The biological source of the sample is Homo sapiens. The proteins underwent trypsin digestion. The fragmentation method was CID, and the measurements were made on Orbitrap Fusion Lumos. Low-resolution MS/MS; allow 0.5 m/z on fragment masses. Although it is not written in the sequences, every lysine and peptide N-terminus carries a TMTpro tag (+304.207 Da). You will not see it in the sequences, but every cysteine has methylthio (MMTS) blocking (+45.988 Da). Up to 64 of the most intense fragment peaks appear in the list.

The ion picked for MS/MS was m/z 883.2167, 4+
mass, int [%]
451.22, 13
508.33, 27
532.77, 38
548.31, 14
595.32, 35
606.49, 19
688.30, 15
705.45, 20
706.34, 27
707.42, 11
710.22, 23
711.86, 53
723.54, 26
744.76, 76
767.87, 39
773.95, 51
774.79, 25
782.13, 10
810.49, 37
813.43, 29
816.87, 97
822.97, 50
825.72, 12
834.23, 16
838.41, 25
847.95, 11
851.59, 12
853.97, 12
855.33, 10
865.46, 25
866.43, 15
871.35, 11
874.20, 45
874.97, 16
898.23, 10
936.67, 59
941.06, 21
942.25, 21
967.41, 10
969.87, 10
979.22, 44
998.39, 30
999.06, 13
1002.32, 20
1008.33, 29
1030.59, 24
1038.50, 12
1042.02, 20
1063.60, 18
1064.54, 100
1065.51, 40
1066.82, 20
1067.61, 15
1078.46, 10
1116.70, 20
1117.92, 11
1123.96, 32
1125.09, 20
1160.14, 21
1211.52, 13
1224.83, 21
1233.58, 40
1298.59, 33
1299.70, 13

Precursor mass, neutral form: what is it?
3528.838 Da; that is (m/z − 1.00728) times 4.

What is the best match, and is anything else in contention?
ITSVPLDSEKSDDHVSFPEDQSGK (prob. 99%)

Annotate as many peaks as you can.
- 451.22: y1
- 508.33: y2
- 532.77: y7(2+)
- 595.32: y3
- 606.49: y8(2+) or b3
- 705.45: b4
- 706.34: y4-17
- 707.42: y4-17+i
- 711.86: b14(3+)
- 723.54: y4
- 744.76: b15(3+)
- 773.95: b16(3+)
- 822.97: b17(3+)
- 825.72: y12(2+)
- 838.41: y5
- 941.06: b12(2+)
- 967.41: y6
- 979.22: b21(3+)
- 998.39: b13(2+)
- 1030.59: b7
- 1038.50: y23(3+)
- 1064.54: y7
- 1065.51: y7+i
- 1116.70: b15(2+)
- 1160.14: b16(2+)
- 1211.52: y8
- 1233.58: b17(2+)
- 1298.59: y9
- 1299.70: y9+i

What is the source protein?
Rho GTPase-activating protein 32 (ARHGAP32, A7KAX9), residues 1166 to 1189.

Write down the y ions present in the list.
y1, y2, y3, y4, y5, y6, y7, y8, y9, y12 and y23.